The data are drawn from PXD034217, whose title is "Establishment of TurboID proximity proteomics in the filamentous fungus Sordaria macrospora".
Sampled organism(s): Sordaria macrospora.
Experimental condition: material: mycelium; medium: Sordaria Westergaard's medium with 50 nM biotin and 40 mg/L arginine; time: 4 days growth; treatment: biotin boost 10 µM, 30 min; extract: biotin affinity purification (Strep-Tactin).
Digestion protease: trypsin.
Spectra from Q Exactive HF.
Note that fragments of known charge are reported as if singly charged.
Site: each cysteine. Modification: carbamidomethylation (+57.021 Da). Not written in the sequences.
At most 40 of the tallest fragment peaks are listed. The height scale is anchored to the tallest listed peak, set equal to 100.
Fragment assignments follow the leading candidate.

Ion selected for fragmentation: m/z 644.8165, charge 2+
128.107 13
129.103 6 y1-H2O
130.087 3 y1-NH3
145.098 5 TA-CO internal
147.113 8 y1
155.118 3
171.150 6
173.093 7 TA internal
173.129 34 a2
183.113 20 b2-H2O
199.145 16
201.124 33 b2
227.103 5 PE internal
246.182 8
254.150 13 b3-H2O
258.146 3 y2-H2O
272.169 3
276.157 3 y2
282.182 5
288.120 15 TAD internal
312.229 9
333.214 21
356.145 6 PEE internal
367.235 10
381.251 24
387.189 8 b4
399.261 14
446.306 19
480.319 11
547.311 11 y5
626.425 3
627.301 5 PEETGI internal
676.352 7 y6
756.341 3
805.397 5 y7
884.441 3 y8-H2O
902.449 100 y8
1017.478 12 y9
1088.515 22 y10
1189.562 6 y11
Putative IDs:
- VTADPEETGIEK: almost certain
Elemental formula: C54H89N13O23 | Monoisotopic mass: 1287.6194 Da | Mass error: -0.8 ppm | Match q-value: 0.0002 | Protein: Isoleucine--tRNA ligase, cytoplasmic (SMACR_07812, A0A8S8ZH26) | Protein's organism: Sordaria macrospora | Neutral mass: 1287.618 Da